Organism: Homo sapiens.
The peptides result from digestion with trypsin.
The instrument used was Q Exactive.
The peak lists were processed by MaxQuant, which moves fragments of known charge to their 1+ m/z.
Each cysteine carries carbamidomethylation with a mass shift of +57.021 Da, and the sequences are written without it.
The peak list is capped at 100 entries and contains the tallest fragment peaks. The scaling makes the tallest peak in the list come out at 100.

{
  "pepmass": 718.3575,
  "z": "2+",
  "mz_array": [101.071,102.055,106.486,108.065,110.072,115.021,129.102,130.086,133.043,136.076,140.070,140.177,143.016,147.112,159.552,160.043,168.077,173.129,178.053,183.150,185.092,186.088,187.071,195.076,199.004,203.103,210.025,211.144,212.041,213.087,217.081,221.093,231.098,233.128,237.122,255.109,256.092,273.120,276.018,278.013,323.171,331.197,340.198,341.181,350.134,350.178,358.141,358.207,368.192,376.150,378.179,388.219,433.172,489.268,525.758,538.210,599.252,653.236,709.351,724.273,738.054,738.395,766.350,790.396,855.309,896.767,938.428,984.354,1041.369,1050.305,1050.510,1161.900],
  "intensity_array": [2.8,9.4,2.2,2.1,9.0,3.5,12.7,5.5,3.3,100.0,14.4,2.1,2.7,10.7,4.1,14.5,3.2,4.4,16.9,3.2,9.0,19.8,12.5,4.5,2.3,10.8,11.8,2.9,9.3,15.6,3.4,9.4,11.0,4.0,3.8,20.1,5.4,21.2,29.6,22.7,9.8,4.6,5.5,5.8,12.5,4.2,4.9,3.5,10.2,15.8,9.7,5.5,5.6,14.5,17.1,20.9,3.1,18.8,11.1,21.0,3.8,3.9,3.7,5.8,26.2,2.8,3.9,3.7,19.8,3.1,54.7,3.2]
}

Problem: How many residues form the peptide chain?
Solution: Its length is 14 residues.

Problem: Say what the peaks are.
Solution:
- y1, 147.112
- y3, 331.197
- y4, 388.219
- y5, 489.268
- y8, 790.396
- y10, 1050.510
- y10^2, 525.758
- b2, 186.088
- b3, 273.120
- y1-H2O, 129.102
- y1-NH3, 130.086
- b2-H2O, 168.077
- b3-H2O, 255.109
- b3-NH3, 256.092
- b4-H2O, 368.192
- a1, 101.071
- p-H2O^2, 709.351
- internal PYD, 376.150
- imm(Y), 136.076

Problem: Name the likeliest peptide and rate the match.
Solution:
#1 QGSIPYDSVTGPSK [confident, 99%]

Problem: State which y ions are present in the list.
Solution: y1, y3, y4, y5, y8 and y10.